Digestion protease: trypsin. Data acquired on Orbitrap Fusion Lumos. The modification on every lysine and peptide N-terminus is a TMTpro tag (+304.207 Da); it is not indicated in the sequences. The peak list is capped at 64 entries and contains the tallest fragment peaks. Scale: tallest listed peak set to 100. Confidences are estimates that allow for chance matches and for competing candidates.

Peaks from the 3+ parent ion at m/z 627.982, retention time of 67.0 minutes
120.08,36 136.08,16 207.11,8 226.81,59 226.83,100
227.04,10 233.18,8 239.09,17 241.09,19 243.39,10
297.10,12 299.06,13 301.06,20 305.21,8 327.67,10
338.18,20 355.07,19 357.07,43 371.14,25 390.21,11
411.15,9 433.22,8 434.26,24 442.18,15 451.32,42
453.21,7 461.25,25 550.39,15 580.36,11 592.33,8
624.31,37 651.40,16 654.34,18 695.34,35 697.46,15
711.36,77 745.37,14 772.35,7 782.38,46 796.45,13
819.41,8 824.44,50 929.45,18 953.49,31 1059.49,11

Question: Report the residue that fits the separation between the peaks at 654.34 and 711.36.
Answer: That is a gap of 57.02, so it matches glycine (G) (residue mass 57.02).

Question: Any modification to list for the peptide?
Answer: Modifications to report: none.

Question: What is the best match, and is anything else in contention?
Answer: EYGGLEFSAYAQSR, 99%

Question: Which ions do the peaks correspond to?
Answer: 711.36 [b4], 824.44 [b5], 782.38 [y7], 624.31 [y5], 120.08 [immonium F], 695.34 [y6], 953.49 [b6], 461.25 [y4], 434.26 [b1], 929.45 [y8], 654.34 [b3], 136.08 [immonium Y], 796.45 [a5], 390.21 [y3], 305.21 [intact tag]